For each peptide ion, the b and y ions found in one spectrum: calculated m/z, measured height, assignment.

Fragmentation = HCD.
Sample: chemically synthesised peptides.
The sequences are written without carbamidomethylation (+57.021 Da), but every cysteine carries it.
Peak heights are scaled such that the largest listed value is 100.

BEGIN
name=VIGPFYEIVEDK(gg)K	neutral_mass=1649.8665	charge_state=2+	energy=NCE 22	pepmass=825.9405
| Product m/z | abundance | annotation |
| :-: | :-: | :-: |
| 147.113 | 3 | y1 |
| 213.160 | 8 | b2 |
| 270.181 | 2 | b3 |
| 389.251 | 8 | y2 |
| 504.278 | 5 | y3 |
| 514.302 | 2 | b5 |
| 633.320 | 7 | y4 |
| 677.366 | 8 | b6 |
| 691.354 | 31 | y10^2 |
| 719.864 | 100 | y11^2 |
| 732.389 | 12 | y5 |
| 776.406 | 14 | y12^2 |
| 806.408 | 7 | b7 |
| 845.473 | 10 | y6 |
| 919.492 | 5 | b8 |
| 974.515 | 13 | y7 |
| 1018.561 | 4 | b9 |
| 1137.579 | 10 | y8 |
| 1262.630 | 6 | b11 |
| 1381.700 | 4 | y10 |
| 1438.721 | 17 | y11 |
END

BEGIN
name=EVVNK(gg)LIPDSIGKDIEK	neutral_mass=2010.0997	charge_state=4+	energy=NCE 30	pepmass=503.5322
| Product m/z | abundance | annotation |
| :-: | :-: | :-: |
| 147.113 | 6 | y1 |
| 229.118 | 5 | b2 |
| 276.155 | 2 | y2 |
| 367.864 | 9 | y10^3 |
| 389.239 | 4 | y3 |
| 399.229 | 1 | b6^2 |
| 445.253 | 6 | y8^2 |
| 502.767 | 5 | y9^2 |
| 503.287 | 7 | b13^3 |
| 504.266 | 12 | y4 |
| 523.966 | 1 | y13^3 |
| 551.293 | 100 | y10^2 |
| 595.004 | 2 | y15^3 |
| 607.835 | 11 | y11^2 |
| 632.361 | 2 | y5 |
| 664.377 | 2 | y12^2 |
| 684.367 | 1 | b5 |
| 689.383 | 12 | y6 |
| 690.380 | 4 | b12^2 |
| 797.452 | 5 | b6 |
| 802.467 | 3 | y7 |
| 889.499 | 8 | y8 |
| 1004.526 | 6 | y9 |
| 1101.579 | 3 | y10 |
END

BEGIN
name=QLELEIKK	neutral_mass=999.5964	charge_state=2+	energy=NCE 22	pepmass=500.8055
| Product m/z | abundance | annotation |
| :-: | :-: | :-: |
| 147.113 | 47 | y1 |
| 242.150 | 49 | b2 |
| 275.208 | 24 | y2 |
| 315.713 | 3 | y5^2 |
| 380.234 | 12 | y6^2 |
| 388.292 | 32 | y3 |
| 427.753 | 5 | b7^2 |
| 436.776 | 10 | y7^2 |
| 484.277 | 9 | b4 |
| 517.334 | 34 | y4 |
| 613.319 | 13 | b5 |
| 630.419 | 45 | y5 |
| 726.403 | 11 | b6 |
| 759.461 | 100 | y6 |
| 854.498 | 7 | b7 |
| 872.545 | 14 | y7 |
END

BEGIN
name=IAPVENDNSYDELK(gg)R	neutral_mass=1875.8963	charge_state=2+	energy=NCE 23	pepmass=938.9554
| Product m/z | abundance | annotation |
| :-: | :-: | :-: |
| 175.119 | 2 | y1 |
| 417.257 | 1 | y2 |
| 510.292 | 2 | b5 |
| 530.341 | 1 | y3 |
| 659.383 | 2 | y4 |
| 748.834 | 2 | y11^2 |
| 774.410 | 1 | y5 |
| 846.895 | 100 | y13^2 |
| 882.413 | 8 | y14^2 |
| 937.474 | 1 | y6 |
| 1024.506 | 2 | y7 |
| 1138.549 | 3 | y8 |
| 1253.576 | 2 | y9 |
| 1367.619 | 4 | y10 |
| 1496.661 | 3 | y11 |
END

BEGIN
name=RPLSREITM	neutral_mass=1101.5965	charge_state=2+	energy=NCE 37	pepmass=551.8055
| Product m/z | abundance | annotation |
| :-: | :-: | :-: |
| 150.058 | 26 | y1 |
| 251.106 | 28 | y2 |
| 254.161 | 4 | b2 |
| 305.693 | 12 | b5^2 |
| 367.245 | 6 | b3 |
| 370.214 | 23 | b6^2 |
| 426.756 | 7 | b7^2 |
| 454.277 | 8 | b4 |
| 473.755 | 8 | y8^2 |
| 477.280 | 16 | b8^2 |
| 610.378 | 3 | b5 |
| 736.366 | 14 | y6 |
| 946.503 | 100 | y8 |
END

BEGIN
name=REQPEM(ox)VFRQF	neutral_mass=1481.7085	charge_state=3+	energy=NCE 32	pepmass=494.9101
| Product m/z | abundance | annotation |
| :-: | :-: | :-: |
| 166.086 | 6 | y1 |
| 207.608 | 2 | b3^2 |
| 256.135 | 3 | b4^2 |
| 286.151 | 10 | b2 |
| 294.145 | 2 | y2 |
| 320.656 | 4 | b5^2 |
| 394.174 | 2 | b6^2 |
| 414.210 | 100 | b3 |
| 450.246 | 12 | y3 |
| 511.262 | 1 | b4 |
| 535.260 | 2 | y8^2 |
| 595.293 | 4 | b9^2 |
| 597.314 | 42 | y4 |
| 640.305 | 30 | b5 |
| 659.322 | 2 | b10^2 |
| 696.383 | 33 | y5 |
| 787.340 | 9 | b6 |
| 843.418 | 15 | y6 |
| 886.409 | 1 | b7 |
| 972.461 | 2 | y7 |
END